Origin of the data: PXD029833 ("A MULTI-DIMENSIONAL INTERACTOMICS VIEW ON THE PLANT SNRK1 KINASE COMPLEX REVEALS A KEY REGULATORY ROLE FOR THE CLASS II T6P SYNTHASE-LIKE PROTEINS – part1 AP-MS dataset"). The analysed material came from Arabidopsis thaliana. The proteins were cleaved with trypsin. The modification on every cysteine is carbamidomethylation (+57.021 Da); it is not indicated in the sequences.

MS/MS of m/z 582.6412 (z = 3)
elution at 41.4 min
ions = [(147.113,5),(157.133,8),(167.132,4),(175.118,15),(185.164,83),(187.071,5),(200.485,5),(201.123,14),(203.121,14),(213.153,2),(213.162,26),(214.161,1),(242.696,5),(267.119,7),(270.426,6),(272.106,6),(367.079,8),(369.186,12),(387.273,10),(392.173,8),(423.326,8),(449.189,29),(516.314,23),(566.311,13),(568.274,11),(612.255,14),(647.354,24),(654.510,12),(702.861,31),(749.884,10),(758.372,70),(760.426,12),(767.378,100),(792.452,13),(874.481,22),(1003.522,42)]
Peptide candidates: {"LVESGEKENLMELVR": "99%"}
PTMs: none
Formula: C74H128N20O26S
Intensity explained: 70%
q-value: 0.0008
Stretches of unproven order: L1-V2, S4-E6, L13-V14
Peak assignments:
* 767.378 = y13^2
* 185.164 = a2
* 758.372 = y13-H2O^2
* 1003.522 = y8
* 702.861 = y12^2
* 213.162 = b2
* 647.354 = y5
* 516.314 = y4
* 874.481 = y7
* 175.118 = y1
* 566.311 = y9^2
* 760.426 = y6
* 387.273 = y3
* 187.071 = int GE